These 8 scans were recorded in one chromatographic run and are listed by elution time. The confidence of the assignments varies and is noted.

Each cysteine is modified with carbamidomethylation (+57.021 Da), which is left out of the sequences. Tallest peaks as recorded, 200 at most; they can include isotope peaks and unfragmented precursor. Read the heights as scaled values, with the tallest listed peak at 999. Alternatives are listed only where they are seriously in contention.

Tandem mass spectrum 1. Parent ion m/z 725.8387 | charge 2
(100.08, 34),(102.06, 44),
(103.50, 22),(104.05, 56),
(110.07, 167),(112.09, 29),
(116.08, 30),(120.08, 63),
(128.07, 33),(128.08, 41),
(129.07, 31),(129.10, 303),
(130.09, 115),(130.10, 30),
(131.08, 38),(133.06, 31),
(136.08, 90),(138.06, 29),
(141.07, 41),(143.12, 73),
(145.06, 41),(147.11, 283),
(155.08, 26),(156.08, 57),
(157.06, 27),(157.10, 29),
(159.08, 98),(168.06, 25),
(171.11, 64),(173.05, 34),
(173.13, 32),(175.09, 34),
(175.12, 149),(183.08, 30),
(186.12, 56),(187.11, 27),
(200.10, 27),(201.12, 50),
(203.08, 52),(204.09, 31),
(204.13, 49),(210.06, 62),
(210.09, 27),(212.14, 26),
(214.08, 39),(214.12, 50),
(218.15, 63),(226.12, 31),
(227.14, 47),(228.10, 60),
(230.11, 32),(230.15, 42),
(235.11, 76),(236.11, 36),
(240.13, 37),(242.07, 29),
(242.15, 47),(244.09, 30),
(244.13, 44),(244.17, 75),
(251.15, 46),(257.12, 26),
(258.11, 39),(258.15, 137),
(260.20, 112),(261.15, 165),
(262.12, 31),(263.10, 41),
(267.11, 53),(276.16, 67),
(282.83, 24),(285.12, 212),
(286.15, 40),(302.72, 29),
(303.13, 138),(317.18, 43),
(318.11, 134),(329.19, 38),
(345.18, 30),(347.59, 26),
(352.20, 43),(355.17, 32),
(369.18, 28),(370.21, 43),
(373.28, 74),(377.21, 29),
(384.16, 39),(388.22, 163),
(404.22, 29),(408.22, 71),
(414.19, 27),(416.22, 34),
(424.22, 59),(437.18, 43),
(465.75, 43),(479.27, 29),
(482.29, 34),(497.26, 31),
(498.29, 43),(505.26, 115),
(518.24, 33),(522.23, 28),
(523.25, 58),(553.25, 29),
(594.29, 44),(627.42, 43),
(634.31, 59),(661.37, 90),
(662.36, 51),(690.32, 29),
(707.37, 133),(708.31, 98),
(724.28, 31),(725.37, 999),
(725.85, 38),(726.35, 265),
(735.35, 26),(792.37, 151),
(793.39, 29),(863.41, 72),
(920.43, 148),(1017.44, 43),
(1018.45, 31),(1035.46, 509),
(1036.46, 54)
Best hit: none found

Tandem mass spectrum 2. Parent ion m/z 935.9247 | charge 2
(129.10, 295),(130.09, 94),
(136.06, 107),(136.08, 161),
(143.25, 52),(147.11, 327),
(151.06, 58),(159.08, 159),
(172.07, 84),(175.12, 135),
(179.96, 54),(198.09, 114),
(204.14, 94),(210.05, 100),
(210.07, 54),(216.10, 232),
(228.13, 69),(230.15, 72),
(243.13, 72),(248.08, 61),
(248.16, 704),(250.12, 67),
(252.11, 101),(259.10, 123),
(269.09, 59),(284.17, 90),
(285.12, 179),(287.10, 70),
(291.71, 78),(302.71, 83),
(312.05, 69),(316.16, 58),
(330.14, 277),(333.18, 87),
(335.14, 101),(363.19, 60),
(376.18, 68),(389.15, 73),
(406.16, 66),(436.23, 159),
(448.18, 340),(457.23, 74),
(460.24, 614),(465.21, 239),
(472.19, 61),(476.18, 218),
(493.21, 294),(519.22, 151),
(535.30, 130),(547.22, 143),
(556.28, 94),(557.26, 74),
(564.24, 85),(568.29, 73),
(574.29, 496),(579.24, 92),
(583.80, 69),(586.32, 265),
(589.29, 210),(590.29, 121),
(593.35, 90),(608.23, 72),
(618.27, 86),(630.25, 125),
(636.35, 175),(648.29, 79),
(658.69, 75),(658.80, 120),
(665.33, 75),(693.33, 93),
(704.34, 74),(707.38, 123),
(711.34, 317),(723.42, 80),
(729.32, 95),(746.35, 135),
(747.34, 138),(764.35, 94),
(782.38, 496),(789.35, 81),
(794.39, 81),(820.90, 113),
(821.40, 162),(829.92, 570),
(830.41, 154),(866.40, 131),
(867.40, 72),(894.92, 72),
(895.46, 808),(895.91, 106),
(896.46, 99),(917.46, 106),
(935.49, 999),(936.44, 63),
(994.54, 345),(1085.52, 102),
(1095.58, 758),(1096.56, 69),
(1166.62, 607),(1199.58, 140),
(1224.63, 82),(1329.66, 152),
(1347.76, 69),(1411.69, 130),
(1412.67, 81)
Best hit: unknown

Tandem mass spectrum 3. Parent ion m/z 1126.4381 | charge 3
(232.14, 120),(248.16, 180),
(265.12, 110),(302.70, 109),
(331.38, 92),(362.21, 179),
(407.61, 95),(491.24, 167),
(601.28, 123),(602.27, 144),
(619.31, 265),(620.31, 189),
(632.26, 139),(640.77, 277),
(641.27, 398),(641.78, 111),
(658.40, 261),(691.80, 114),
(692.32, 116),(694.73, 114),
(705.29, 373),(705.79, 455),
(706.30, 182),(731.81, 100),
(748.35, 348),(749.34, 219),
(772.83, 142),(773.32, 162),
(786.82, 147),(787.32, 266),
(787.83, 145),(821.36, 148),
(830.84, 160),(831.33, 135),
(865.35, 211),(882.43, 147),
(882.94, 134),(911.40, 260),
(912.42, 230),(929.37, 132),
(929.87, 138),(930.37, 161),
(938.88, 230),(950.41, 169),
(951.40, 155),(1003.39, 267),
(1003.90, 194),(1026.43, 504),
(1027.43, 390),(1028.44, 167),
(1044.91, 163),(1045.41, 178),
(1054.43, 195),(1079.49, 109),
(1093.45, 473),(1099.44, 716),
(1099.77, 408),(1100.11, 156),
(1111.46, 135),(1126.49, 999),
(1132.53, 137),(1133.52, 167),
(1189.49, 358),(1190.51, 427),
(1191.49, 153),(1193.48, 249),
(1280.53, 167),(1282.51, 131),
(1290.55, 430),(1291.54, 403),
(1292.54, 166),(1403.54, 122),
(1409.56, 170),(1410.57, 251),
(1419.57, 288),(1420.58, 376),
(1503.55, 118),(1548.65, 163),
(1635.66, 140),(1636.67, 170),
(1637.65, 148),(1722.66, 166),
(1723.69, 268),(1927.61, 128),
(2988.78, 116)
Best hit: not identified

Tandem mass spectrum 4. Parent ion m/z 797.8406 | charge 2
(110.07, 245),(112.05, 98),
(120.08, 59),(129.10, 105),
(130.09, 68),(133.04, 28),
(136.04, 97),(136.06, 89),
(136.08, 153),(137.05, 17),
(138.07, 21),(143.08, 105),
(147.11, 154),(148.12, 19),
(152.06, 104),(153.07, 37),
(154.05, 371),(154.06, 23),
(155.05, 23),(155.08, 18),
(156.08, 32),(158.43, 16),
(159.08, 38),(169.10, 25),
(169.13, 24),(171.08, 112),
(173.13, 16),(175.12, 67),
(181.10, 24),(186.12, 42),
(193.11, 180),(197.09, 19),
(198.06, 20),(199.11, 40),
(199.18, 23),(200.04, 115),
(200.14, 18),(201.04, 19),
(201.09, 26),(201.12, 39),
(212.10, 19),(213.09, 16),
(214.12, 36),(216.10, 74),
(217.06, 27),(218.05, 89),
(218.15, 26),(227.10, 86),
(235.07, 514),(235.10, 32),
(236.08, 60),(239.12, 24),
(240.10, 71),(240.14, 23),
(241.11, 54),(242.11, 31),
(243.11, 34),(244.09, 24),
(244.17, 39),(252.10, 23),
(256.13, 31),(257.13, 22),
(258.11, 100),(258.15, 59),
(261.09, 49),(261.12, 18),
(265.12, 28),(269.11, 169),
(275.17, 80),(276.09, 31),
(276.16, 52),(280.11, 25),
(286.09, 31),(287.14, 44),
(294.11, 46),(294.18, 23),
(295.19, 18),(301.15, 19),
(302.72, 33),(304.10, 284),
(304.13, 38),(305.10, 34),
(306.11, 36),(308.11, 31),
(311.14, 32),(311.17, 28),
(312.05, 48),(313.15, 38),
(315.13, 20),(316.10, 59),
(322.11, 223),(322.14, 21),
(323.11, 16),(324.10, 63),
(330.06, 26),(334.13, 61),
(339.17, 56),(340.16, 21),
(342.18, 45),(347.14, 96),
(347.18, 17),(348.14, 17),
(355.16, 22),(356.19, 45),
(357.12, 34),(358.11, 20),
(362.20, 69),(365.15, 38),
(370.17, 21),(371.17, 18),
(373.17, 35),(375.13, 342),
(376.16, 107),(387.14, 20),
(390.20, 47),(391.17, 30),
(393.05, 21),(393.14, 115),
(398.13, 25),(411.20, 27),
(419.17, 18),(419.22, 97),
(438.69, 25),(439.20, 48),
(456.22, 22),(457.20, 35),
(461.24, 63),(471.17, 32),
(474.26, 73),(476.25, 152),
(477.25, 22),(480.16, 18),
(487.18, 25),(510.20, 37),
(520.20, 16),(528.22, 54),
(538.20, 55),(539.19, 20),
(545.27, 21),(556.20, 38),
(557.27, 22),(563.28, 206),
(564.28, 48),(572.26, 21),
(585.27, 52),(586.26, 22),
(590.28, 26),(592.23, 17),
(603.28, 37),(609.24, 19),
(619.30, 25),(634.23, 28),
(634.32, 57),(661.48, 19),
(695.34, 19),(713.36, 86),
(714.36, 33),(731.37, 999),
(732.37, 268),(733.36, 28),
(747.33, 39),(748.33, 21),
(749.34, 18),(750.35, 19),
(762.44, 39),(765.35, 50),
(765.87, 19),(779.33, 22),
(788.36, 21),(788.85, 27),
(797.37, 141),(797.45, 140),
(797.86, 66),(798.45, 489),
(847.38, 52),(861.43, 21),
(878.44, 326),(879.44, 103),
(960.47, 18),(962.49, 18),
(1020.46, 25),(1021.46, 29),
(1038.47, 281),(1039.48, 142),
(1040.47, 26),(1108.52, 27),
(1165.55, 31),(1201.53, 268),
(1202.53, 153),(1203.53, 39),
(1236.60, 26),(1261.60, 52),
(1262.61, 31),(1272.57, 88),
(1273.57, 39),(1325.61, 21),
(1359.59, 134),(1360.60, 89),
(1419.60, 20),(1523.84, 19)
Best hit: not identified
Seems to contain ions of: SM(+15.99)SAYCFPASGGSGAK (2+, m/z 797.34): y1 147.11, y2 218.15, b2 235.07, y3 275.17, b3 322.11, y4 362.20, b4 393.14, y5 419.22, y6 476.25, y7 563.28, y9 731.37, y10 878.44, y11 1038.47, y12 1201.53, y13 1272.57, y14 1359.59

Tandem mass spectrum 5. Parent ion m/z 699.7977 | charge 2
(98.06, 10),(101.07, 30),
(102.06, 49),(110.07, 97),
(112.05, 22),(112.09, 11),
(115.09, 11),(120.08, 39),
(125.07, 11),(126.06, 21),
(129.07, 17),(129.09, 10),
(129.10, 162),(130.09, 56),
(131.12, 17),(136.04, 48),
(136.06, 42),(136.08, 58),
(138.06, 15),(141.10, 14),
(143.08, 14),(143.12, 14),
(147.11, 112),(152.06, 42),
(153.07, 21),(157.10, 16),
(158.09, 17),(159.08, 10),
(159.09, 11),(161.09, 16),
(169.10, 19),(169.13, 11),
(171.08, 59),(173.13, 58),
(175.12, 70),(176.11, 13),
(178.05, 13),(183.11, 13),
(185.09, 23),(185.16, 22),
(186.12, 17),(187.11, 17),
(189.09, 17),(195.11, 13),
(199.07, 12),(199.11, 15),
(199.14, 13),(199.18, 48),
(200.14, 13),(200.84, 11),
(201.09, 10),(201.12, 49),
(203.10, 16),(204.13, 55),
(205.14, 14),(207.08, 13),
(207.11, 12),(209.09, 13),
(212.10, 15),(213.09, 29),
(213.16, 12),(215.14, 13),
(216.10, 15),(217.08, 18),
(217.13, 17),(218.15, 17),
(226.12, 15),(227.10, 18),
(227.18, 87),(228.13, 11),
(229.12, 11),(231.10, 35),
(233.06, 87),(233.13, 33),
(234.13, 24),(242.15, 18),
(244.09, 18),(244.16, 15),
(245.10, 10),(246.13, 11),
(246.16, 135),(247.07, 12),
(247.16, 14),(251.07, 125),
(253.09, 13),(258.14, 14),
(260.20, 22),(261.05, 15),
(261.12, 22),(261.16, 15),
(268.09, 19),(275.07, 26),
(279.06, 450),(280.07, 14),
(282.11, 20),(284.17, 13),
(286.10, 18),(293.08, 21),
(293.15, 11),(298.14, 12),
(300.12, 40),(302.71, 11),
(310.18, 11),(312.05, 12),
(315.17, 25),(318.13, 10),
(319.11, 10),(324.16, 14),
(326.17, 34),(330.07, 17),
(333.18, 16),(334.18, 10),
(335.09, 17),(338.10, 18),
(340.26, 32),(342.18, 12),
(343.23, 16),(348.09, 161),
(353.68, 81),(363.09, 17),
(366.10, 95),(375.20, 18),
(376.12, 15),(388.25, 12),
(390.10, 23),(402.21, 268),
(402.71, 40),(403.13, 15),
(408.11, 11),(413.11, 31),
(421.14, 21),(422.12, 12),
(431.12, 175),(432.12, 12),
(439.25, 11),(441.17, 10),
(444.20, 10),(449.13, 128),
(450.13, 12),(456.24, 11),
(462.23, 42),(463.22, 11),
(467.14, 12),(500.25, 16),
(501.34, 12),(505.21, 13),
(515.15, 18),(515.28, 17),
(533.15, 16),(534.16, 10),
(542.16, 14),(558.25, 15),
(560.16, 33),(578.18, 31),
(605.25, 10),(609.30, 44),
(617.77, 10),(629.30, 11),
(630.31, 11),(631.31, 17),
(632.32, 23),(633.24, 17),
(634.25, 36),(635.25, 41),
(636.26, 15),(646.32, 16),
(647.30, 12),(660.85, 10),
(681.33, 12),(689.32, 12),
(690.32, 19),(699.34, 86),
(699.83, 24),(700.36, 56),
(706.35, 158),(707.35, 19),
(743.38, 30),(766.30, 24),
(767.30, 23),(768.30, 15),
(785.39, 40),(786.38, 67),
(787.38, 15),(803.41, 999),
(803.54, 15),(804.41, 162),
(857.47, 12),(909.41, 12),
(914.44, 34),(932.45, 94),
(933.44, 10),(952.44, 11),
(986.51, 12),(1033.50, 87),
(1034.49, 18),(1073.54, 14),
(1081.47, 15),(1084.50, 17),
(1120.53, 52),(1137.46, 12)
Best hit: no reliable match

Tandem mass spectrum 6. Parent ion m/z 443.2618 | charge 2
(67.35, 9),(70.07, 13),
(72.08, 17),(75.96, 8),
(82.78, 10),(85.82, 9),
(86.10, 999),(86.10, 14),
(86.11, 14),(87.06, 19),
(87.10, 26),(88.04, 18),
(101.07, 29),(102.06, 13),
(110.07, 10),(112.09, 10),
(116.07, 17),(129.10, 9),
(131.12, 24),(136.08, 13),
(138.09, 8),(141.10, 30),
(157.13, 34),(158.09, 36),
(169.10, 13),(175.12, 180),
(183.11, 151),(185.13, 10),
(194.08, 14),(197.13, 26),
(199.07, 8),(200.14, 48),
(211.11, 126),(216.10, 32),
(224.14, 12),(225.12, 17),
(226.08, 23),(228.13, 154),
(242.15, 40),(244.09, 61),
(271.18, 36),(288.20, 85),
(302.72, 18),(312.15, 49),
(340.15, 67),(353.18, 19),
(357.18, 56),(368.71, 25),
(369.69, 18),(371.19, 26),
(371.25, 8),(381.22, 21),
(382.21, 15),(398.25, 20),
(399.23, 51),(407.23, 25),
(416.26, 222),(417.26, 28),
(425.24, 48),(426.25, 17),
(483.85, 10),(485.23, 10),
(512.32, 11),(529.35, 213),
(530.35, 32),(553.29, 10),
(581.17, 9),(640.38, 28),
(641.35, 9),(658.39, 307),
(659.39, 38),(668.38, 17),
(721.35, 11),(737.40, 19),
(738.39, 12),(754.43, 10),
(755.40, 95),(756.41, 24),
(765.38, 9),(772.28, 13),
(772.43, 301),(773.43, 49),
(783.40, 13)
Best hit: LNELQLR 95%
PTMs: none
Mass error: +1.2 ppm
Share of listed intensity explained: 79%
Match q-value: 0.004
What each peak is:
m/z 86.10: imm. L/I
m/z 87.06: imm. N
m/z 101.07: imm. Q
m/z 102.06: imm. E
m/z 112.09: imm. R-NH3
m/z 158.09: y1-NH3
m/z 175.12: y1
m/z 200.14: a2
m/z 211.11: b2-NH3
m/z 216.10: internal NE-CO
m/z 226.08: internal NE-H2O
m/z 228.13: b2
m/z 242.15: internal LQ
m/z 244.09: internal NE
m/z 271.18: y2-NH3
m/z 288.20: y2
m/z 340.15: b3-NH3
m/z 353.18: internal ELQ-H2O
m/z 357.18: b3
m/z 371.19: internal ELQ
m/z 398.25: y3-H2O
m/z 399.23: y3-NH3
m/z 416.26: y3
m/z 417.26: y3 M+1
m/z 485.23: internal NELQ
m/z 512.32: y4-NH3
m/z 529.35: y4
m/z 530.35: y4 M+1
m/z 640.38: y5-H2O
m/z 658.39: y5
m/z 659.39: y5 M+1
m/z 755.40: y6-NH3
m/z 756.41: y6-NH3 M+1
m/z 772.43: y6
m/z 773.43: y6 M+1

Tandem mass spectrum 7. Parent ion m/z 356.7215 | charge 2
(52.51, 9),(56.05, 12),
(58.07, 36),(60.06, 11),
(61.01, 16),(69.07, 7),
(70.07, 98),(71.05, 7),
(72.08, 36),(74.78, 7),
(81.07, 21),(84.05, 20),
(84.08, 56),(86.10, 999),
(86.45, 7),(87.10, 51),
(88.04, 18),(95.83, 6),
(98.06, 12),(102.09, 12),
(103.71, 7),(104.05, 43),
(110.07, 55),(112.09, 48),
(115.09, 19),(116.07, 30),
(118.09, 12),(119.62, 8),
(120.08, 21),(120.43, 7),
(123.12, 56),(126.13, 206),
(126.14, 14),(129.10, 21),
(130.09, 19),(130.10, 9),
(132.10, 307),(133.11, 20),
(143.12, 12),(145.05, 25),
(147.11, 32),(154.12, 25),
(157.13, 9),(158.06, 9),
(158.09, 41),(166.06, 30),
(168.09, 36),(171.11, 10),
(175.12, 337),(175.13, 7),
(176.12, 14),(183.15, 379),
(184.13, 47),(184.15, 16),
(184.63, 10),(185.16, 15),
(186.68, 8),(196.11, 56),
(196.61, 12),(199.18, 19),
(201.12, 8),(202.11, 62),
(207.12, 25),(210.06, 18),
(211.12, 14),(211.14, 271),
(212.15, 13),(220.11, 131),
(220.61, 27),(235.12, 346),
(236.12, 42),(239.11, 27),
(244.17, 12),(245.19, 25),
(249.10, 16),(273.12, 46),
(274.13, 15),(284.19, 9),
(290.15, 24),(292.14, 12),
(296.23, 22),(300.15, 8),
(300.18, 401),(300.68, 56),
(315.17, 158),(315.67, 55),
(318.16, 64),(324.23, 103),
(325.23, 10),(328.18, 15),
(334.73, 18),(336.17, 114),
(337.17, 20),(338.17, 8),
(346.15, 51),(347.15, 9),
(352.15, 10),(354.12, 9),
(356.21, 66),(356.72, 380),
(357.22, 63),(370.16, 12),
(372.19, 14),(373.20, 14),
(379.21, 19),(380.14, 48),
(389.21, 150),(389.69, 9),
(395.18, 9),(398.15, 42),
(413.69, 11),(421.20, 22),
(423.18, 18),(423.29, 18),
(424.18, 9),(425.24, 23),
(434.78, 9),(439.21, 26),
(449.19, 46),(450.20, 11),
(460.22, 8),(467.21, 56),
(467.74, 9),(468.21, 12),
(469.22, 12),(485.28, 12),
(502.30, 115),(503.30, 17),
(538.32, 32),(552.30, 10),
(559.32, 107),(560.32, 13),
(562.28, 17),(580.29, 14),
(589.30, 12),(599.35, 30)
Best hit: none found

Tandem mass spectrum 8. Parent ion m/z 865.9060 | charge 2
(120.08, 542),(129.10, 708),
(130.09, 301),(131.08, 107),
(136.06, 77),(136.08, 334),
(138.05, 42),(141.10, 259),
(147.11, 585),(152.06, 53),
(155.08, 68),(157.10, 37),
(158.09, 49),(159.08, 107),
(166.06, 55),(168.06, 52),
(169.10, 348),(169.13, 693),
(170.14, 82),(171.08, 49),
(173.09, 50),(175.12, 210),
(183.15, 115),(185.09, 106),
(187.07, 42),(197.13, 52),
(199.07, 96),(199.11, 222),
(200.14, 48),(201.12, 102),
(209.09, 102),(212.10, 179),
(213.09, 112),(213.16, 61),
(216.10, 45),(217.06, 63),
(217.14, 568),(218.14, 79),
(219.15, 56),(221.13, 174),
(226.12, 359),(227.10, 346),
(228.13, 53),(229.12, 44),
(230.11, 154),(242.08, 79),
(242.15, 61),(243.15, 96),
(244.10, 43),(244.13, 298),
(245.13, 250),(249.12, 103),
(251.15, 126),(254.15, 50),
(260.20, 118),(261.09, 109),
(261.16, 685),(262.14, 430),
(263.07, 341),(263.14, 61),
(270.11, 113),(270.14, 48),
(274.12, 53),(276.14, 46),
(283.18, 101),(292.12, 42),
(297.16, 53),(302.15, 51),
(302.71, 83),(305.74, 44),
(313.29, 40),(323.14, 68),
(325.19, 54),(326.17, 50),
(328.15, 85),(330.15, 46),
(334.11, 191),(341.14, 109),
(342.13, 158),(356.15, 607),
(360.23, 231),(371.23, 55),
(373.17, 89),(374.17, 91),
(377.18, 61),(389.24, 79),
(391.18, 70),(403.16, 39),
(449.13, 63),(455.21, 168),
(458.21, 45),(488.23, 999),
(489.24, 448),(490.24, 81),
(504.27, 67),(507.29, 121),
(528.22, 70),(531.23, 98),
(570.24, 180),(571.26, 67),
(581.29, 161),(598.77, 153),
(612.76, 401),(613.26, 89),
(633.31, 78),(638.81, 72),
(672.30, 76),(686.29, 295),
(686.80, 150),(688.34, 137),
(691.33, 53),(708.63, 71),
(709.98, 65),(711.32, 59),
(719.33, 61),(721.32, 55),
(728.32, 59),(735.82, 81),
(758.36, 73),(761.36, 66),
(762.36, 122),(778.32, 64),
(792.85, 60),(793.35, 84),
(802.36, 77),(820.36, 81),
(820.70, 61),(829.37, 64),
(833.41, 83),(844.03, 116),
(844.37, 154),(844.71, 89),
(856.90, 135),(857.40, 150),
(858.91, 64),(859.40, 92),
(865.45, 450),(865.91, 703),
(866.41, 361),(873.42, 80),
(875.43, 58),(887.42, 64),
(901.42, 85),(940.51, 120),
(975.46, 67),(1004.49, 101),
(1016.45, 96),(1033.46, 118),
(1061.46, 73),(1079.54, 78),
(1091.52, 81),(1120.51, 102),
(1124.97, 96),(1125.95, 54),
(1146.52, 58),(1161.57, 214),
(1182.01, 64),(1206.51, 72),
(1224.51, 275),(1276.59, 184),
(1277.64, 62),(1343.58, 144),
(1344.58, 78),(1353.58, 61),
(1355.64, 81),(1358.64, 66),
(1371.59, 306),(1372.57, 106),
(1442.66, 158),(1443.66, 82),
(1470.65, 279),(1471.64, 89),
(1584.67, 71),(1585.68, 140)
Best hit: no peptide assigned

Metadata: The study covers Caenorhabditis elegans and Homo sapiens. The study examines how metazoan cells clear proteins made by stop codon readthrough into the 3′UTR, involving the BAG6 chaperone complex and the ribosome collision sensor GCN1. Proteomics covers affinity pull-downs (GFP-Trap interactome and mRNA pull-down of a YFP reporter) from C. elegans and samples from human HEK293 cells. Peptides were produced with trypsin as the protease. Instrument used: Q Exactive HF. Fragmentation used: HCD.